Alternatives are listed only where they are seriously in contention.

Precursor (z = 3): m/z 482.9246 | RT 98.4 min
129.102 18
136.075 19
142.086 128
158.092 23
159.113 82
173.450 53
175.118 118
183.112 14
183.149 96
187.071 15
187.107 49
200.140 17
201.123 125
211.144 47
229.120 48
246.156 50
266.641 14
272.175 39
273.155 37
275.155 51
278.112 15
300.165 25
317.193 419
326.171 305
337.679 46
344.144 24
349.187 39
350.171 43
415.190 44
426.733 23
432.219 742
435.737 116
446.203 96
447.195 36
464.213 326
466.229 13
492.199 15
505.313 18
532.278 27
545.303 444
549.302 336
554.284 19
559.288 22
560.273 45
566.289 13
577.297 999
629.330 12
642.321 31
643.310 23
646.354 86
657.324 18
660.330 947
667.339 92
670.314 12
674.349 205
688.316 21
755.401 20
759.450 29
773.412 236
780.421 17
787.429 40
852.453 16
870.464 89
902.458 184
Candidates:
* K(cm)YNIPLDIDAAR (0.75)
* none of these (0.25)
Ion assignments: 175.118 y1, 246.156 y2, 317.193 y3, 432.219 y4, 545.303 y5, 273.155 y5++, 660.330 y6, 773.412 y7, 870.464 y8, 435.737 y8++, 549.302 y10++, 350.171 b2, 464.213 b3, 577.297 b4, 674.349 b5, 337.679 b5++, 787.429 b6, 902.458 b7, 158.092 y1-NH3, 300.165 y3-NH3, 415.190 y4-NH3, 642.321 y6-H2O, 643.310 y6-NH3, 755.401 y7-H2O, 852.453 y8-H2O, 426.733 y8-H2O++, 446.203 b3-H2O, 559.288 b4-H2O, 560.273 b4-NH3, 657.324 b5-NH3, 159.113 a1, 646.354 a5, 183.149 internal IP-CO, 187.071 internal DA, 201.123 internal LD-CO, 211.144 internal IP, 229.120 internal LD, 278.112 internal YN, 326.171 internal PLD, 344.144 internal DID, 554.284 internal PLDID, 136.075 Y immonium

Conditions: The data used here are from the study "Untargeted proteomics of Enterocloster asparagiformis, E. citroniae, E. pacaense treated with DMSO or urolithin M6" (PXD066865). Sample conditions: material: cell lysate; treatment: vehicle (DMSO); time: 4 h. Digestion was done with trypsin. Instrument of acquisition: Orbitrap Fusion.